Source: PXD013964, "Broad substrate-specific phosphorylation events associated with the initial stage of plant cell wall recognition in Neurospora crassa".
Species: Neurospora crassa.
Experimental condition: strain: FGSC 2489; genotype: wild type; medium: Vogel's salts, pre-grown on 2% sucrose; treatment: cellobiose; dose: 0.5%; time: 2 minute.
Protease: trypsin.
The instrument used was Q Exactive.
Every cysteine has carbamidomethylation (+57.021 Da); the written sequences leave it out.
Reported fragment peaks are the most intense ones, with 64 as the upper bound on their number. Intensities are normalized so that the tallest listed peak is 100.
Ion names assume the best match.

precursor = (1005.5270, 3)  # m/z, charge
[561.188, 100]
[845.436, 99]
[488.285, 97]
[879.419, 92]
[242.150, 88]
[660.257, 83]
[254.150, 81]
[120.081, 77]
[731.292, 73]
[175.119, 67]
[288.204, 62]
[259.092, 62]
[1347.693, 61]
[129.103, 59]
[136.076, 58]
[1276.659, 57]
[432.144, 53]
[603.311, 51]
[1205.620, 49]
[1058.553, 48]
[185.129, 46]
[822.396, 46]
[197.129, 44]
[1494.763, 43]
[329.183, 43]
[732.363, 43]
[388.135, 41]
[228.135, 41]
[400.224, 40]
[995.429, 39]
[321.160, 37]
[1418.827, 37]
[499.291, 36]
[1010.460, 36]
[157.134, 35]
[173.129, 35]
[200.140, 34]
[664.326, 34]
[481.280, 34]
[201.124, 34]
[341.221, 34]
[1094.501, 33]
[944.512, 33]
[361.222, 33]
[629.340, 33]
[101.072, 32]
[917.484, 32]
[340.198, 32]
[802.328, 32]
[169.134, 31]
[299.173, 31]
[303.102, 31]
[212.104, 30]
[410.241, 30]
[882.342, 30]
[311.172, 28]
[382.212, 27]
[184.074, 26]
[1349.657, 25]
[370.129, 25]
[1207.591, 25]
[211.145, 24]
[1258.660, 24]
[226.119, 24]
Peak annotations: 175.119 is y1; 288.204 is y2; 488.285 is y4; 603.311 is y5; 732.363 is y6; 845.436 is y7; 944.512 is y8; 1058.553 is y9; 1205.620 is y10; 1276.659 is y11; 1347.693 is y12; 1494.763 is y13; 917.484 is y16 2+; 1258.660 is y23 2+; 400.224 is b4; 499.291 is b5; 254.150 is b3-H2O; 382.212 is b4-H2O; 481.280 is b5-H2O; 299.173 is internal GLQ; 311.172 is internal SIQ-H2O; 329.183 is internal SIQ; 340.198 is internal PNK; 341.221 is internal IQV; 629.340 is internal PNKFAA; 101.072 is immonium Q; 120.081 is immonium F
Sequence: ASIQVLGLQGVDPNKFAAFNVLEDAELR 90%
Mods: none; Chemical formula: C135H216N36O42; Calculated monoisotopic mass: 3013.5873 Da; Intensity explained: 45%; Cleavages seen: 15 of 27; Source protein: Monothiol glutaredoxin-5, mitochondrial (NCU04098, Q1K6V6); Location: 75-102; Organism: Neurospora crassa; Residues whose order the peaks leave open: A1-Q4, L6-D12, P13-K15, A25-E26